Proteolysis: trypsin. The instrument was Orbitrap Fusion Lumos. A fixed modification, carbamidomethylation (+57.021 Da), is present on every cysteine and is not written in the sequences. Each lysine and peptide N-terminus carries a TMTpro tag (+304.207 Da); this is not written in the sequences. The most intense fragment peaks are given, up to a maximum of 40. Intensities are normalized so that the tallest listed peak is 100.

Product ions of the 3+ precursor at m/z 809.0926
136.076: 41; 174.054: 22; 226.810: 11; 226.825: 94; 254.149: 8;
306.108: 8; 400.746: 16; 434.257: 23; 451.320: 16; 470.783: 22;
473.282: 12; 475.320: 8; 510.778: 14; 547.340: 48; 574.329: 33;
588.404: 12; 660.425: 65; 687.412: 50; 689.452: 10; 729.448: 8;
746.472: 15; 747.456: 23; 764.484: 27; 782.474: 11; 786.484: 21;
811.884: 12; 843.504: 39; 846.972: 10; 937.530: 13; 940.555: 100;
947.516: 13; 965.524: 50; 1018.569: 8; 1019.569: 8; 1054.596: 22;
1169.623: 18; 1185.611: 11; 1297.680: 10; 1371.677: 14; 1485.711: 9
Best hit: EILSW[+31.9898]YGADNPGVLTNLAR - 0.90
Mods: dioxidation on W5 | Monoisotopic mass: 2424.2610 Da | Mass error: -2.1 ppm | Cleavages seen: 15 of 18 | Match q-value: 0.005 | Protein match: fructose-bisphosphate aldolase (fba, Q6MKP8) | Location: 7-25 | Organism: Bdellovibrio bacteriovorus
Annotation:
ion	m/z
y4	473.282
y5	574.329
y6	687.412
y7	786.484
y8	843.504
y9	940.555
y9²⁺	470.783
y10	1054.596
y11	1169.623
y13	1297.680
b1	434.257
b2	547.340
b3	660.425
b4	747.456
b5	965.524
b7	1185.611
b9	1371.677
b10	1485.711
b4-H2O	729.448
b5-H2O	947.516
a5	937.530
internal PGV	254.149
internal SW[+31.9898]	306.108
immonium Y	136.076